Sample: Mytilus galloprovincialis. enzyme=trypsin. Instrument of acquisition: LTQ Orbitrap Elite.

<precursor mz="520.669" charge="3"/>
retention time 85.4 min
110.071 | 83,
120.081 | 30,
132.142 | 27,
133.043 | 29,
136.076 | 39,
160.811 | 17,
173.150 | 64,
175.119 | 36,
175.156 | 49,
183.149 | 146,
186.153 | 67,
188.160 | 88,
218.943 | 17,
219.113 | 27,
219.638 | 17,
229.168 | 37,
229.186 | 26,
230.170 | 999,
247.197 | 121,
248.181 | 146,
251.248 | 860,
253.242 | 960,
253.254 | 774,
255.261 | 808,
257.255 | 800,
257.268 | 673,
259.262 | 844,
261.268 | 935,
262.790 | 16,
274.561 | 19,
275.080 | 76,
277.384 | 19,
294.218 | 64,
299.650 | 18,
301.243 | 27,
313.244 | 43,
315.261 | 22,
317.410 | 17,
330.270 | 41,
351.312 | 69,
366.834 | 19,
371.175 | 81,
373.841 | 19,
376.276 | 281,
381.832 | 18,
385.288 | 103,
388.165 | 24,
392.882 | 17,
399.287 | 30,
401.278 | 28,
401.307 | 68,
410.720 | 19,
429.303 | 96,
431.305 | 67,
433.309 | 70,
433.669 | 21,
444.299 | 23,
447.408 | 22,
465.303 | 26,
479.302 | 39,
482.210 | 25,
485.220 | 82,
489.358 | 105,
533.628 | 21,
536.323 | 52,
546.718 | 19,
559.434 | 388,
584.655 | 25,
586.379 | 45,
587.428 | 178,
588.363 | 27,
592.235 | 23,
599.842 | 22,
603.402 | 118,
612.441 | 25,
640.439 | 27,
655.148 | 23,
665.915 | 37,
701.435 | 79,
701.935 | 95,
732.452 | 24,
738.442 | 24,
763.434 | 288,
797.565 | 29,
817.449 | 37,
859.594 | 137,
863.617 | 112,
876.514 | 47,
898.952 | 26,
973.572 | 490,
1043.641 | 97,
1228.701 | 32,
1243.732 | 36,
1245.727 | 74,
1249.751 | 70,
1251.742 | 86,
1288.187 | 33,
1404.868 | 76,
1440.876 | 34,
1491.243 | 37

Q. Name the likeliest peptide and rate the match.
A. [TMT6plex]-K[TMT6plex]PIC[Carbamidomethyl]NLK[TMT6plex]
Reliability: 0.99

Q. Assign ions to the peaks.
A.
- 133.043: Imm-C(cam)
- 230.170: tag ion
- 294.218: b1²⁺
- 376.276: y1
- 399.287: b3²⁺
- 479.302: b4²⁺
- 489.358: y2
- 536.323: b5²⁺
- 559.434: a1
- 586.379: y3-NH3
- 587.428: b1
- 603.402: y3
- 763.434: y4
- 797.565: b3
- 876.514: y5
- 973.572: y6

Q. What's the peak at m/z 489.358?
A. The peak at m/z 489.358 is assigned to y2, which represents the last 2 residues (LK), charge 1+.

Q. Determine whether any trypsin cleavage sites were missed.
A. None were missed.

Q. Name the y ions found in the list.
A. y1, y2, y3, y4, y5 and y6.